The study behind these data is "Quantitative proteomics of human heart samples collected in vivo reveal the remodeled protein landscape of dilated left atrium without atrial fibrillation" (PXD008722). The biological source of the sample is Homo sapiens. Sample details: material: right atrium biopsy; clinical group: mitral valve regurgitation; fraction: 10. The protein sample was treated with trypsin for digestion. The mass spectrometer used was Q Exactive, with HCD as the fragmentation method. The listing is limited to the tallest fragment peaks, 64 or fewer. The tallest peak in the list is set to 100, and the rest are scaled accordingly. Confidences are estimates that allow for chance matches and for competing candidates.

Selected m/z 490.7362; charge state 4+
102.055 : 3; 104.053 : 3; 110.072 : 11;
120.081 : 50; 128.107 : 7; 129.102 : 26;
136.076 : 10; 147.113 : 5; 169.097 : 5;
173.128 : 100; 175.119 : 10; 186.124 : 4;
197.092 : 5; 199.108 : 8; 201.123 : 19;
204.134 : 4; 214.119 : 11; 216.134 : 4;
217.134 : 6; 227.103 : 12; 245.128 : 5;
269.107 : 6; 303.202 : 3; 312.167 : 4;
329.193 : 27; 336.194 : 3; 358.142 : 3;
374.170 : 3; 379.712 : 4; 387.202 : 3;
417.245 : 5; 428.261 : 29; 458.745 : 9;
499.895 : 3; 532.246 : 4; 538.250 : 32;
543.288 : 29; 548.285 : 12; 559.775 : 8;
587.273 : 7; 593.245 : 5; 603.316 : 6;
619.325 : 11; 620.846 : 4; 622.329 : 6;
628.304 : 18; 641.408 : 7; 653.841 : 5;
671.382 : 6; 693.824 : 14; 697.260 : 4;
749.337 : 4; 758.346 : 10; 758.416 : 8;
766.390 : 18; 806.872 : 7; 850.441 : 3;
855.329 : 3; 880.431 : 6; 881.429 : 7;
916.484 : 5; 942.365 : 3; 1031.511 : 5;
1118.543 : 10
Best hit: SIFPEMHSDSASKDVPGR
Match probability: 0.99
Lower-ranked matches: -
Modified residues: none | Calculated monoisotopic mass: 1958.9156 Da | Intensity explained: 72%
Fragment ions: a2 173.128, imm(F) 120.081, y15^3+ 538.250, y5 543.288, y4 428.261, y3 329.193, b2 201.123, y12^2+ 628.304, y13^2+ 693.824, internal PE 227.103, imm(H) 110.072, y11 1118.543, y14^2+ 758.346, y1 175.119, y9^2+ 458.745, y11^2+ 559.775, y7 758.416, internal PE-CO 199.108, y15^2+ 806.872, y16^3+ 587.273, y6 671.382, internal FP-CO 217.134, internal MH 269.107, y9 916.484, y10 1031.511, internal FP 245.128, y14-H2O^2+ 749.337, y3-NH3 312.167, internal SK 216.134, y7^2+ 379.712, internal PEMHSD 697.260, imm(M) 104.053, y6^2+ 336.194, internal FPE 374.170, imm(E) 102.055, internal PEM 358.142